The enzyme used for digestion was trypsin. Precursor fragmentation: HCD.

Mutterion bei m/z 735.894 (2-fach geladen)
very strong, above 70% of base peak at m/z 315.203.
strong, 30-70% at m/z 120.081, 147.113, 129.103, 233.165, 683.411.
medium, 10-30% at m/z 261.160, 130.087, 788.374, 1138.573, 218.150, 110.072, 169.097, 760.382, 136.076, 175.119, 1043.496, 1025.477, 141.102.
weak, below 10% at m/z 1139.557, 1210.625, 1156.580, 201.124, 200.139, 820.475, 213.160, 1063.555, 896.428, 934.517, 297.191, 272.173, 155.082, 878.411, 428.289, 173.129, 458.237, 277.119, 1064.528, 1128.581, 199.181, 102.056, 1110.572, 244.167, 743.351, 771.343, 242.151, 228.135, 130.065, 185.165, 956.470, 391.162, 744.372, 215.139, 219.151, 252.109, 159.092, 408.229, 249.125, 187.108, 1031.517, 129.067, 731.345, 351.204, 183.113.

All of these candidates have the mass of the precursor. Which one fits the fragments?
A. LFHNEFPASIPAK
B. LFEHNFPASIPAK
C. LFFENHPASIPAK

C fits best.

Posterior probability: 0.99
Annotated peaks: Imm-E (102.06); Imm-H (110.07); Imm-F (120.08); y1-H2O+ (129.10); y1-NH3+ (130.09); internal-PA-CO (141.10); y1+ (147.11); internal-PA (169.10); y2-H2O+ (200.14); y2-NH3+ (201.12); y2+ (218.15); a2+ (233.17); internal-FE-CO (249.13); internal-NH (252.11); b2+ (261.16); internal-FE (277.12); y3-H2O+ (297.19); y3+ (315.20); internal-FEN (391.16); b3+ (408.23); y4+ (428.29); y7+ (683.41); a6+ (760.38); b6-NH3+ (771.34); b6+ (788.37); y8+ (820.48); y9+ (934.52); b8+ (956.47); b9-H2O+ (1025.48); b9+ (1043.50); y10+ (1063.56); a10+ (1128.58); b10-H2O+ (1138.57); b10-NH3+ (1139.56); b10+ (1156.58); y11+ (1210.63)